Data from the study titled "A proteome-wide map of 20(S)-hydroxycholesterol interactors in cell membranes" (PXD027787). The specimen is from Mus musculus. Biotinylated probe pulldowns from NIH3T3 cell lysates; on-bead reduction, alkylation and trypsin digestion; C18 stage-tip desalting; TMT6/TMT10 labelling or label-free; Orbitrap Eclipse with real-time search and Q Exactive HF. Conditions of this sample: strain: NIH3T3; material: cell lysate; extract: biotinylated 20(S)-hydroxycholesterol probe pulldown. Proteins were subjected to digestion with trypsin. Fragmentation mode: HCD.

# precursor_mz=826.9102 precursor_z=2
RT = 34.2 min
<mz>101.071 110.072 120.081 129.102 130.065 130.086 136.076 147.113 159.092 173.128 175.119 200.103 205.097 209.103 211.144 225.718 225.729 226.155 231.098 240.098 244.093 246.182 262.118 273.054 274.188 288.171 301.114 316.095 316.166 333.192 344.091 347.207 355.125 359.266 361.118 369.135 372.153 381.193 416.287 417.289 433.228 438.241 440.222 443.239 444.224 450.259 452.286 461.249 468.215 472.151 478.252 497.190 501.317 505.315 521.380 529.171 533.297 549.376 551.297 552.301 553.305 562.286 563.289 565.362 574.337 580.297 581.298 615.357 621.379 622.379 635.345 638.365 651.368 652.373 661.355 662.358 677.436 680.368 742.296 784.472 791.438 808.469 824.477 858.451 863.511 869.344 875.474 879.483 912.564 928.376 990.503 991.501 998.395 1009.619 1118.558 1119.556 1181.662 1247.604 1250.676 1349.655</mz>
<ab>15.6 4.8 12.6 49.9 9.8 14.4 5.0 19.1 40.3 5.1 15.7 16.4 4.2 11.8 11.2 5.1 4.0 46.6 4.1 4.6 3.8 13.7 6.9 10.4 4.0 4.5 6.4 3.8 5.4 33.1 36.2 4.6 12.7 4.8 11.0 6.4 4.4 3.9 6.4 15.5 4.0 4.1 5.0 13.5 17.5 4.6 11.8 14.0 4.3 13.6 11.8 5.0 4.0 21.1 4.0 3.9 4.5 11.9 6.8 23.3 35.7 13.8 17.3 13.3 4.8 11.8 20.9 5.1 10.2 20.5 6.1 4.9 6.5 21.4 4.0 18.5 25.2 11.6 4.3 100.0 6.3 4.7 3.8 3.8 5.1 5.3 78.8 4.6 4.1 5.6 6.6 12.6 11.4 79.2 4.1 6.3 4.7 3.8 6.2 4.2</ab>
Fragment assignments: 101.071 Imm-Q, 129.102 y1-18, 130.086 y1-17, 147.113 y1, 159.092 Imm-W, 273.054 b2, 301.114 int QGD, 316.095 a3, 316.166 y2-17, 333.192 y2, 344.091 b3, 372.153 int AQGD, 443.239 y3-18, 444.224 y3-17, 452.286 int PLIQ, 461.249 y3, 472.151 b4, 505.315 y8^2, 529.171 b5, 549.376 int PKPLI, 574.337 y4, 638.365 int PLIQW, 677.436 int PKPLIQ, 784.472 y6, 869.344 b8, 912.564 y7, 1009.619 y8, 1181.662 y10
Leading candidate: C(+39.99)EAQGDPKPLIQWK, 75%
Measured neutral mass: 1651.806 Da